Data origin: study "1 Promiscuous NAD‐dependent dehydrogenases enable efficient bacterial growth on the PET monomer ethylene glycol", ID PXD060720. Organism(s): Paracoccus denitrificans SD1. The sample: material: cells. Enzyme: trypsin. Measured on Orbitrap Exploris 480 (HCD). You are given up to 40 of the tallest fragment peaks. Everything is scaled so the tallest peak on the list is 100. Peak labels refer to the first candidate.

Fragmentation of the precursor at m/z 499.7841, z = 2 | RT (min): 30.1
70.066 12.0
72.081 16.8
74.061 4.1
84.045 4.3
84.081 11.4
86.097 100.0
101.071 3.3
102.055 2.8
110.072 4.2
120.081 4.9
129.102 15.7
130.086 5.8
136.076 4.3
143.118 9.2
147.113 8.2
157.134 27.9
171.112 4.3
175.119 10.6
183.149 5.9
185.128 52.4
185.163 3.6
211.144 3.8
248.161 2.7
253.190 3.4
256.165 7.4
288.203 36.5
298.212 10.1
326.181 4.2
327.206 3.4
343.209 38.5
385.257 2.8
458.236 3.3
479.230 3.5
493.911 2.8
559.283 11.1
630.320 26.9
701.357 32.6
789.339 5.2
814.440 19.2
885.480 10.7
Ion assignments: imm P = 70.066; imm T = 74.061; imm L/I = 86.097; a2 = 157.134; y1 = 175.119; b2 = 185.128; int(ALA) = 256.165; b3 = 298.212; y3-NH3 = 326.181; y3 = 343.209; y4 = 458.236; y5 = 559.283; y6 = 630.320; y7 = 701.357; y8 = 814.440; y9 = 885.480
Hits:
1) IALAATDPAR: confident
Elemental formula: C43H75N13O14 | Monoisotopic mass: 997.5556 Da | Organism: Paracoccus denitrificans | Measured neutral mass: 997.554 Da | Order not shown by the fragments: P8-A9